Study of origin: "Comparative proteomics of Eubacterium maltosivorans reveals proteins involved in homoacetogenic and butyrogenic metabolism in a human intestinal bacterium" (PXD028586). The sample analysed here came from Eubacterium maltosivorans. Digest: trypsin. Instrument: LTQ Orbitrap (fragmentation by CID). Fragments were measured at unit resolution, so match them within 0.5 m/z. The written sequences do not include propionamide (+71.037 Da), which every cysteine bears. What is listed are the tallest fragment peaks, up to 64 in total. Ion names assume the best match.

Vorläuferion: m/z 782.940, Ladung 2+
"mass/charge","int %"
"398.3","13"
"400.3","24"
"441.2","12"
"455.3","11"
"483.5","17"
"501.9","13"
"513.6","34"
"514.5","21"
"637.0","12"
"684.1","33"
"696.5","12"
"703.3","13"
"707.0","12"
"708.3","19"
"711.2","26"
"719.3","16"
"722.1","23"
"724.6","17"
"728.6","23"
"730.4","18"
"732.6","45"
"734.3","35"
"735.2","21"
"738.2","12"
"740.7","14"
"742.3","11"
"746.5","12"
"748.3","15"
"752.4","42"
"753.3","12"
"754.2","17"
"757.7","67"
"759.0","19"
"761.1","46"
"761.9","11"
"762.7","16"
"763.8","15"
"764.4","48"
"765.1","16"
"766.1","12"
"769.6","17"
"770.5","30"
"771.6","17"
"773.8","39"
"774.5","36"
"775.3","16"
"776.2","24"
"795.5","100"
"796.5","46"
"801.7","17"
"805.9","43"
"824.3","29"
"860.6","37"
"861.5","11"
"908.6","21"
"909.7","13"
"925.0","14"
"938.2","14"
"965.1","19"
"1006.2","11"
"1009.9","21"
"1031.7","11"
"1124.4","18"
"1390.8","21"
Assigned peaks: y3 +PQR 400.3, y4 +L 513.6, y7 +PGK 795.5, y7^2+ 398.3, y8 +L 908.6, y12^2+ 684.1, y13^2+ +P 732.6, b4 441.2, b7 +DTL 770.5, b13 1390.8, b7-H2O 752.4, precursor-H2O^2+ 773.8, b7-H2O isotope 753.3, b7 isotope 771.6, y7 isotope 796.5, y8 isotope 909.7
First choice: TPIEDTLPGKLPQR, 0.99
Elemental formula: C69H117N19O22
Calculated monoisotopic mass: 1563.8621 Da
Matched intensity: 34%
Bond coverage: 8 of 13
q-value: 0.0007
From protein: Phosphoribosylformylglycinamidine synthase (CPZ25_008265, A0A4P9C7C1)
Position in protein: 369-382
Precursor neutral mass: 1563.865 Da
Order not shown by the fragments: I3-E4, D5-T6, P8-K10, P12-Q13